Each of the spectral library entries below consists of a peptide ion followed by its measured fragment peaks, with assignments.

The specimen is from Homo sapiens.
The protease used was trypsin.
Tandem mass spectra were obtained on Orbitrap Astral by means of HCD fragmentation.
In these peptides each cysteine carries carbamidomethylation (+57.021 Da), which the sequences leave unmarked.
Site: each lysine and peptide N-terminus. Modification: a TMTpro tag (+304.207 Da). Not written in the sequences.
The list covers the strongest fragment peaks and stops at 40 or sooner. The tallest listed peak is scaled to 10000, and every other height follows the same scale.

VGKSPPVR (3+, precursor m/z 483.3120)
m=175.118 i=4602 = y1
m=230.169 i=1897
m=233.181 i=868
m=305.213 i=1257 = whole tag
m=323.223 i=1305
m=447.306 i=967 = b3++
m=451.266 i=1800 = y4-NH3
m=461.302 i=1098 = b2
m=468.291 i=2322 = y4
m=490.822 i=4772 = b4++
m=508.349 i=1469
m=522.829 i=1057 = y7++
m=566.345 i=891
m=572.358 i=1398
m=604.617 i=959
m=609.883 i=1962
m=623.412 i=1531
m=637.396 i=1527
m=638.391 i=2379
m=643.398 i=2697
m=643.896 i=5936
m=644.396 i=10000
m=645.901 i=8676
m=646.904 i=9061
m=658.896 i=813
m=1054.615 i=1084
m=1063.635 i=1536
m=1110.632 i=842
m=1115.662 i=928
m=1119.661 i=886
m=1123.662 i=2405
m=1125.653 i=5150
m=1127.562 i=965
m=1127.649 i=2420
m=1129.648 i=1350
m=1131.586 i=864
m=1133.666 i=2852
m=1135.683 i=2456
m=1137.691 i=5199
m=1139.690 i=1944
Confidence: 99%

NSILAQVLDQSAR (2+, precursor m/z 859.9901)
m=110.071 i=2240
m=120.080 i=6621
m=136.075 i=5377
m=175.119 i=4073 = y1
m=230.170 i=2631
m=298.117 i=5773
m=305.213 i=1796 = whole tag
m=419.258 i=3189 = b1
m=420.243 i=2787
m=451.323 i=1382
m=457.251 i=3212
m=461.246 i=10000 = y4
m=466.282 i=1571
m=506.288 i=2150 = b2
m=519.308 i=3029
m=591.381 i=2585 = a3
m=611.349 i=4194
m=619.376 i=3874 = b3
m=632.394 i=6889
m=732.455 i=3351 = b4
m=745.476 i=3975
m=768.429 i=2746
m=788.424 i=1422 = y7
m=803.495 i=2453 = b5
m=874.519 i=7793
m=931.550 i=1981 = b6
m=965.456 i=1597
m=987.525 i=1830 = y9
m=1021.586 i=2323
m=1030.619 i=1389 = b7
m=1100.610 i=2863 = y10
m=1150.089 i=2117
m=1184.663 i=1466
m=1213.684 i=1418 = y11
m=1300.715 i=1881 = y12
m=1540.821 i=2312
m=1546.835 i=1602
m=1557.833 i=5508
m=1558.837 i=6346
m=1563.853 i=5278
Confidence: 99%

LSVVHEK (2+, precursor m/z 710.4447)
m=230.170 i=2974
m=239.143 i=1929
m=305.214 i=2035 = whole tag
m=323.228 i=1739
m=324.227 i=1167
m=358.207 i=1412
m=388.286 i=2018
m=390.304 i=1585 = a1
m=418.301 i=4053 = b1
m=451.320 i=5913 = y1
m=533.760 i=1117
m=552.277 i=1273
m=580.360 i=3382 = y2
m=604.395 i=3850 = b3
m=629.857 i=1797
m=654.505 i=2851
m=677.338 i=1530
m=678.929 i=1384
m=688.407 i=1828
m=688.832 i=1568
m=701.416 i=1801
m=703.476 i=2153 = b4
m=717.423 i=2066 = y3
m=812.529 i=1287 = a5
m=840.521 i=1852 = b5
m=915.149 i=3408
m=928.726 i=1163
m=969.568 i=1671 = b6
m=1115.623 i=1123
m=1212.713 i=1296
m=1258.724 i=6172
m=1259.704 i=6725
m=1260.726 i=4377
m=1261.699 i=1362
m=1262.715 i=4149
m=1262.752 i=1353
m=1263.773 i=1203
m=1264.721 i=10000
m=1265.776 i=1468
m=1750.932 i=1475
Confidence: 95%

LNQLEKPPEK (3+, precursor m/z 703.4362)
m=230.170 i=1942
m=233.181 i=1165
m=305.214 i=2878 = whole tag
m=323.229 i=1415
m=330.703 i=860
m=342.707 i=1478
m=418.297 i=2476 = b1
m=487.299 i=1576
m=516.963 i=1496
m=562.350 i=1109 = y2-H2O
m=572.298 i=1602
m=590.369 i=959
m=615.351 i=1237
m=630.066 i=1331
m=653.921 i=936
m=660.396 i=1362 = b3
m=666.411 i=927
m=667.861 i=1093
m=667.915 i=4629 = b6++
m=677.418 i=3379 = y3
m=774.466 i=10000 = y4
m=799.480 i=843
m=836.765 i=1380
m=857.449 i=1254
m=880.110 i=1543
m=885.549 i=971
m=887.962 i=2789
m=888.209 i=1827
m=902.519 i=1372 = b5
m=922.452 i=2016
m=938.499 i=983
m=939.494 i=1659
m=952.512 i=1211
m=974.070 i=1215
m=974.581 i=2871
m=977.010 i=888
m=977.086 i=3119
m=1052.619 i=1233
m=1100.210 i=1171
m=1157.657 i=1092
Confidence: 98%

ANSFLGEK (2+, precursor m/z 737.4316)
m=110.071 i=10000
m=136.075 i=3340
m=155.119 i=3780
m=230.170 i=2714
m=234.182 i=2265
m=297.199 i=2693
m=305.214 i=9103 = whole tag
m=313.717 i=5591
m=376.251 i=3450 = b1
m=418.299 i=6300
m=451.320 i=4599 = y1
m=465.227 i=3786
m=553.801 i=3705
m=555.356 i=4762
m=577.323 i=2893 = b3
m=598.328 i=2072
m=637.381 i=8711 = y3
m=650.330 i=3388
m=694.706 i=3640
m=724.391 i=1979 = b4
m=731.399 i=6021
m=768.388 i=2406
m=771.994 i=2260
m=837.485 i=4522
m=881.522 i=2789
m=894.496 i=2611 = b6
m=975.601 i=5876
m=984.564 i=2230 = y6
m=1024.017 i=7916
m=1027.250 i=4555
m=1157.137 i=2426
m=1279.693 i=3020
m=1295.705 i=2228
m=1300.724 i=2530
m=1312.723 i=6461
m=1315.163 i=3498
m=1316.718 i=3103
m=1318.739 i=7464
m=1387.852 i=2255
m=1541.188 i=9145
Confidence: 99%